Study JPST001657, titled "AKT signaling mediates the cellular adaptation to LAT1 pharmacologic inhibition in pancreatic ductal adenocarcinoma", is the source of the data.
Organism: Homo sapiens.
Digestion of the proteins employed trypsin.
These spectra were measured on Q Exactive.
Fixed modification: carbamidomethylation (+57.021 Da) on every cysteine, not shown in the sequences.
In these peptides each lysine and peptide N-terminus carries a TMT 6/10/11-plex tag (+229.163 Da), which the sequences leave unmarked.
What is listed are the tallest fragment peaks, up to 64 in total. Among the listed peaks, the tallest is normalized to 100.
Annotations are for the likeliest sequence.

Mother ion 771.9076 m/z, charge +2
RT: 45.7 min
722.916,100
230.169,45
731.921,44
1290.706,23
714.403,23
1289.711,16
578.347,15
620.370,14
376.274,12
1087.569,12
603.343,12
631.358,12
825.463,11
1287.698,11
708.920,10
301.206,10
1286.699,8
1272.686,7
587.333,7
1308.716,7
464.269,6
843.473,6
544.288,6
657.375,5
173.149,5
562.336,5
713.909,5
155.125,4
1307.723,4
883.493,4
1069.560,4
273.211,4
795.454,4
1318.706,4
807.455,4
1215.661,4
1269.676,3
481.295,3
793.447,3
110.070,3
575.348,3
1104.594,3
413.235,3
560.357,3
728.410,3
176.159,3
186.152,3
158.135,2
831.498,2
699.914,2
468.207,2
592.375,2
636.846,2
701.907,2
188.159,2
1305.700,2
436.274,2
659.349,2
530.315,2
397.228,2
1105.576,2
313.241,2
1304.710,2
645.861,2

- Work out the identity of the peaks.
  230.17 = whole tag | 273.21 = a1 | 301.21 = b1 | 376.27 = y1 | 413.24 = y6-H3PO4²⁺ | 436.27 = a2 | 464.27 = b2 | 562.34 = y3 | 592.38 = a3 | 603.34 = b3-NH3 | 620.37 = b3 | 631.36 = y4-H3PO4 | 722.92 = precursor-H3PO4²⁺ | 728.41 = y5-H3PO4 | 825.46 = y6-H3PO4 | 883.49 = b6-H3PO4 | 1069.56 = b8-H3PO4

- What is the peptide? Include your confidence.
  #1 AYRPPS(ph)GEK, probability 0.99

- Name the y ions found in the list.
  y1 and y3.